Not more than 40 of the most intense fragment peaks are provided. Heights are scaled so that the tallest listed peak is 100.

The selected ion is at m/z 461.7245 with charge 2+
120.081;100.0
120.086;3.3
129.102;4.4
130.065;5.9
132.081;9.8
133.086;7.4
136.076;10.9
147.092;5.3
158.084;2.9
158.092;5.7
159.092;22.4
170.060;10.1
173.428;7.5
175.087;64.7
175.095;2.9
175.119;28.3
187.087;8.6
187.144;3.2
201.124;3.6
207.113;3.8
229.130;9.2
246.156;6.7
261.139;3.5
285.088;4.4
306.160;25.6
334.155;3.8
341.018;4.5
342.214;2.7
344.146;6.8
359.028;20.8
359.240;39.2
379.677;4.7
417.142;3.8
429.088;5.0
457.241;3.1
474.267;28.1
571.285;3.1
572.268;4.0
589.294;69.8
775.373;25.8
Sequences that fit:
#1 FWDDLAR [firm, 99%]
Chemical formula: C43H59N11O12
Matched intensity: 67%
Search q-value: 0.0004
Assigned peaks: 120.081 is imm(F); 158.092 is y1-NH3; 159.092 is imm(W); 175.119 is y1; 229.130 is y2-NH3; 246.156 is y2; 306.160 is a2; 334.155 is b2; 342.214 is y3-NH3; 344.146 is DDL internal; 359.240 is y3; 379.677 is y6-NH3^2+; 417.142 is WDD internal; 457.241 is y4-NH3; 474.267 is y4; 571.285 is y5-H2O; 572.268 is y5-NH3; 589.294 is y5; 775.373 is y6

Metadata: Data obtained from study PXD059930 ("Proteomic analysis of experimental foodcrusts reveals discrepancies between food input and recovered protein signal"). Proteins were digested with trypsin. Tandem mass spectra were obtained on Orbitrap Fusion by means of HCD fragmentation.